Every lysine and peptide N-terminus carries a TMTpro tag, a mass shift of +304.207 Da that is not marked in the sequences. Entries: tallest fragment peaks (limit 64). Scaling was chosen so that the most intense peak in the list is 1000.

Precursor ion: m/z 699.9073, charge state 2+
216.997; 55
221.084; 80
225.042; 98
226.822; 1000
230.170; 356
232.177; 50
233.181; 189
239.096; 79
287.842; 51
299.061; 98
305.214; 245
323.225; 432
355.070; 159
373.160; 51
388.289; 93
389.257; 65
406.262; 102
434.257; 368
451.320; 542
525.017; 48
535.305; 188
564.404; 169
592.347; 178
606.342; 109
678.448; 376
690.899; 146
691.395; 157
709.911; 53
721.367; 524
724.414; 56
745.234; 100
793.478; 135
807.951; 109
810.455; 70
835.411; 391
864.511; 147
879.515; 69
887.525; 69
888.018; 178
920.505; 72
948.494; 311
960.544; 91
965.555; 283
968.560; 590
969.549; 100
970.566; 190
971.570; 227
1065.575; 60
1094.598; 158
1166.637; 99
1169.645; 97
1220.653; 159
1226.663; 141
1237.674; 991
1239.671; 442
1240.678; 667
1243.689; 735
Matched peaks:
451.320 y1 +K
564.404 y2 +L
678.448 y3 +N
793.478 y4 +D
864.511 y5 +A
965.555 y6 +T
434.257 b1 +E
535.305 b2 +T
606.342 b3 +A
721.367 b4 +D
835.411 b5 +N
948.494 b6 +L
406.262 a1
920.505 a6
690.899 prec-H2O 2+
691.395 prec-NH3 2+
305.214 tag ion
Rank 1: ETADNLK
Conf.: very strong
Not ruled out: none found
Molecular formula: C48[13C]14H105N11[15N]4O20; Theoretical neutral mass: 1397.8011 Da; Precursor error: -0.8 ppm; Explained intensity: 33%; Precursor neutral mass: 1397.800 Da; Stretches of unproven order: none

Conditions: The protease here was trypsin. Tandem mass spectra were obtained on Orbitrap Fusion Lumos.